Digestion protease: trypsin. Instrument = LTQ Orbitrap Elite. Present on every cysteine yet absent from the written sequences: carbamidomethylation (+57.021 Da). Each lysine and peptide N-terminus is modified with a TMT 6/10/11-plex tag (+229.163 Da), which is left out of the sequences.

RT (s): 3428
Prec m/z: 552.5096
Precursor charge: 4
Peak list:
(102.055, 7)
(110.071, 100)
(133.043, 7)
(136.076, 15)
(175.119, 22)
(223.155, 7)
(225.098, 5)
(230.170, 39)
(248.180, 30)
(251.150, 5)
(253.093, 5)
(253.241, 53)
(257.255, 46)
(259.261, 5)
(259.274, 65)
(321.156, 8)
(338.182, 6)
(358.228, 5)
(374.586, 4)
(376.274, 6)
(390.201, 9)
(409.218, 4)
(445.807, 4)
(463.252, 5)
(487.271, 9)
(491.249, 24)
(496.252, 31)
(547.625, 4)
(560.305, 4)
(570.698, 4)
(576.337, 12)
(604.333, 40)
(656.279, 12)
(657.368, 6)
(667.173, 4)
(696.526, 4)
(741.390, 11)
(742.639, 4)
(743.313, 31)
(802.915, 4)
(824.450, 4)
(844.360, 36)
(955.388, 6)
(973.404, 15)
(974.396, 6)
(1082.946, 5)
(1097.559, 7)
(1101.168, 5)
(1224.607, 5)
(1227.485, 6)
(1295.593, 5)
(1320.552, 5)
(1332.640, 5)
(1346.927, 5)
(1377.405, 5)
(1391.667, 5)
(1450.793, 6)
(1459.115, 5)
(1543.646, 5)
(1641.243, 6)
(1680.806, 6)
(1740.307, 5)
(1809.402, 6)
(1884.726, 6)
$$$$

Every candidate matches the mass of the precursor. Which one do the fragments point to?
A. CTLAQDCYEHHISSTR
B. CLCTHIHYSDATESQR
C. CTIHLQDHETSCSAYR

C - CTIHLQDHETSCSAYR.

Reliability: 0.99
Assigned peaks: 110.071 = immonium H, 604.333 = b3+, 230.170 = whole tag, 844.360 = y7+, 743.313 = y6+, 496.252 = y4+, 491.249 = b2+, 175.119 = y1+, 973.404 = y8+, 136.076 = immonium Y, 656.279 = y5+, 576.337 = a3+, 741.390 = b4+, 390.201 = b1+, 321.156 = y2-NH3+, 133.043 = immonium C(cam), 102.055 = immonium E, 1097.559 = b7+, 223.155 = int. IH-CO, 955.388 = y8-H2O+, 338.182 = y2+, 251.150 = int. IH, 225.098 = int. DH-CO, 463.252 = a2+, 253.093 = int. DH, 409.218 = y3+